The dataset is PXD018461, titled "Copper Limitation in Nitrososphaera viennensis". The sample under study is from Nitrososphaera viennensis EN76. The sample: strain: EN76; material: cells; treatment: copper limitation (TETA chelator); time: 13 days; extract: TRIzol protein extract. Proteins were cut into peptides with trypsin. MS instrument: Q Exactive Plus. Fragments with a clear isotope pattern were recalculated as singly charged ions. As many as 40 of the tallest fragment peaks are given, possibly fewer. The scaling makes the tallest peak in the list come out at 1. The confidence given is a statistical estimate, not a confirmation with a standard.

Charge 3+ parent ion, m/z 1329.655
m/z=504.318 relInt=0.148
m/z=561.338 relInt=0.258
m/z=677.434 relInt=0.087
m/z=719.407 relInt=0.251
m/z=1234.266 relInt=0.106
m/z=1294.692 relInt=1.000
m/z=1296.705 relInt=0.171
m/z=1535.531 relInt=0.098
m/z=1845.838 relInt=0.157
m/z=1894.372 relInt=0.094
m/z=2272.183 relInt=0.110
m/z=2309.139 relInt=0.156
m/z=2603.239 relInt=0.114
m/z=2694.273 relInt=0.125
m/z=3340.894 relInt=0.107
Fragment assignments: 504.318 (y4) | 561.338 (y5) | 719.407 (y7) | 1294.692 (y12)
Best candidate: ITNVTTIRDTPSGDC[+57.0215]DVVSFELSGQPFM[+15.9949]AISAGPLFK
Confidence: 60%
Other candidates: another sequence or form - 40%
Observed mass: 3985.943 Da